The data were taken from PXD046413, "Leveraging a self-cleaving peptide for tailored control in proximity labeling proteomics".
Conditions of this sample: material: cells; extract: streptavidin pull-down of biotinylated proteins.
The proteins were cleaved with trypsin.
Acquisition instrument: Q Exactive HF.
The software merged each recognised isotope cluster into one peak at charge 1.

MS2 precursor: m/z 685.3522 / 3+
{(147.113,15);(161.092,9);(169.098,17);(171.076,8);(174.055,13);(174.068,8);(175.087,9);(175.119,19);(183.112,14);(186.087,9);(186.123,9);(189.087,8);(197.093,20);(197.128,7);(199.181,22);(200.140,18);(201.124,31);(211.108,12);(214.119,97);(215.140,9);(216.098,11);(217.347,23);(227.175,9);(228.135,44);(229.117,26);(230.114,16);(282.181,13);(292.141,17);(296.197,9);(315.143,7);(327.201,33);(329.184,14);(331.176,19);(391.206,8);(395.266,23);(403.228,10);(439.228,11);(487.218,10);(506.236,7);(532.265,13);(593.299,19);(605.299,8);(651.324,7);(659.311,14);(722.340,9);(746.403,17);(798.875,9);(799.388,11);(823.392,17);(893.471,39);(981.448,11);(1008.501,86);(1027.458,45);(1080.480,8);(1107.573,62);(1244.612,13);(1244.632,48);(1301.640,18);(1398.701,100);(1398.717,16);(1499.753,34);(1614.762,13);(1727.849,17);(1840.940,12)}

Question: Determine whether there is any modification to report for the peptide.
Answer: Modifications to report: none.

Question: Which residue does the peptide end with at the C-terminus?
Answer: Arginine (R)

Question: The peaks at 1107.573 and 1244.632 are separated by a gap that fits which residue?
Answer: Measured gap 137.059 versus residue mass 137.059: a match to histidine (H).

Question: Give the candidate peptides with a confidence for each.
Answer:
1. VNLIDTPGHVDFTLEVER, probability 90%

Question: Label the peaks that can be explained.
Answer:
| m/z | ion |
|---|---|
| 175.119 | y1 |
| 403.228 | y3 |
| 532.265 | y4 |
| 746.403 | y6 |
| 893.471 | y7 |
| 1008.501 | y8 |
| 1107.573 | y9 |
| 1244.632 | y10 |
| 1301.640 | y11 |
| 651.324 | y11^2+ |
| 1398.701 | y12 |
| 1499.753 | y13 |
| 1614.762 | y14 |
| 1727.849 | y15 |
| 1840.940 | y16 |
| 214.119 | b2 |
| 327.201 | b3 |
| 798.875 | y14-18^2+ |
| 799.388 | y14-17^2+ |
| 197.093 | b2-17 |
| 186.123 | a2 |
| 197.128 | TL-18 internal |
| 199.181 | LI-28 internal |
| 200.140 | NL-28 internal |
| 201.124 | ID-28 internal |
| 215.140 | TL internal |
| 227.175 | LI internal |
| 228.135 | NL internal |
| 229.117 | ID internal |
| 292.141 | PGH internal |
| 391.206 | PGHV internal |
| 506.236 | PGHVD internal |

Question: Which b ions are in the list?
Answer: b2 and b3.